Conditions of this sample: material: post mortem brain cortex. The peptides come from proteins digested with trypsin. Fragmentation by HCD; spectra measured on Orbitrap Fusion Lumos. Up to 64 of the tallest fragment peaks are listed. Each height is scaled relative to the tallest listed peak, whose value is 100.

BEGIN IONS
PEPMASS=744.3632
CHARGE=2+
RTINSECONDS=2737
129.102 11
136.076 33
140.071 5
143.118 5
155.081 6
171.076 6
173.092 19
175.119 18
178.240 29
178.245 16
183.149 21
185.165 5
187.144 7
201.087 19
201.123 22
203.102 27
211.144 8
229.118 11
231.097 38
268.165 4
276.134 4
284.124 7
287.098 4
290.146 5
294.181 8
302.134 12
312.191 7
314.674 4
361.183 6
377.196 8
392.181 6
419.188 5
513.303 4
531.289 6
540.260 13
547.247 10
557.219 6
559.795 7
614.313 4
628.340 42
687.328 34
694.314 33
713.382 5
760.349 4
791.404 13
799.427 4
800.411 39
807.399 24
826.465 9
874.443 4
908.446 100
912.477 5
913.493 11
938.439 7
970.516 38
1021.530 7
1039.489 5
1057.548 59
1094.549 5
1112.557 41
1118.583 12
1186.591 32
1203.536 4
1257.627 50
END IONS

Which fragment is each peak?
ion	m/z
imm. Y	136.076
int. EA-CO	173.092
y1	175.119
int. EA	201.087
a2	203.102
b2	231.097
b3-H2O	284.124
b3	302.134
y3	377.196
y4	540.260
b6-H2O	557.219
y5	687.328
y6	800.411
y7	913.493
y8	970.516
y9	1057.548
y10	1186.591
y11	1257.627

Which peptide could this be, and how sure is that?
TEAESGLLFYMAR [99%]
Likely also present: DLYANTVLSGGTTM[Oxidation]YPGIADR, 3+, precursor 744.36. Ions: b2 229.118, y2 290.146, y3 361.183, b3 392.181, y5 531.289, y6 628.340, y7 791.404, y8 938.439, y9 1039.489